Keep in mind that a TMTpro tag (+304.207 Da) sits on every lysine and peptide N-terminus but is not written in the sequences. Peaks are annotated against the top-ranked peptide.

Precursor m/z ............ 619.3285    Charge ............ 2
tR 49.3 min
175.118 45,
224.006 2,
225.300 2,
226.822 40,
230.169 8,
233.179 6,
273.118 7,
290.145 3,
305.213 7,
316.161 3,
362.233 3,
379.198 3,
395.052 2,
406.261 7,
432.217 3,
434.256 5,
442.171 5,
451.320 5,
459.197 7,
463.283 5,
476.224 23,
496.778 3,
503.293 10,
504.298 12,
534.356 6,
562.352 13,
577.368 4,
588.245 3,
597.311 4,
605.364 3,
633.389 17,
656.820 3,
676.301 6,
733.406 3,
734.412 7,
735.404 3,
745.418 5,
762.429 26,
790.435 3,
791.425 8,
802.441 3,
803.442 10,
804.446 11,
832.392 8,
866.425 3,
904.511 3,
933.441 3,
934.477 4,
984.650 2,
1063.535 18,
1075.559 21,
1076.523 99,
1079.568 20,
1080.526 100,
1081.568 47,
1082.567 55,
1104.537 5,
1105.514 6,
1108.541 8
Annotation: y1 (175.118) | y2 (290.145) | y3 (476.224) | y5 (676.301) | y7 (832.392) | b1 (406.261) | b2 (463.283) | b3 (562.352) | b4 (633.389) | b5 (762.429) | b7 (1063.535) | y2-NH3 (273.118) | y3-NH3 (459.197) | y4-NH3 (588.245) | a3 (534.356) | cleaved tag (305.213)
Best hit: TGVAEWDR
Confidence: 99%
Mods: only the fixed ones; Formula: C48[13C]7H85N13[15N]2O17; Calculated mass: 1236.6423 Da; Error: +0.1 ppm; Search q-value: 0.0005; From protein: DNA polymerase III subunit alpha (dnaE, Q6MLD4); Protein's organism: Bdellovibrio bacteriovorus
Probably mixed in: EGLEGISAR (2+, m/z 618.35): y5 (503.293) | b4 (733.406) | y7 (745.418) | y8 (802.441)

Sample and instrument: Source species: Bdellovibrio bacteriovorus HD100. Sample conditions: strain: HD100 and K-12 MG1655; material: cell pellet; genotype: wild type; medium: Ca/HEPES buffer. Enzyme: trypsin. Note that the instrument was Orbitrap Fusion Lumos.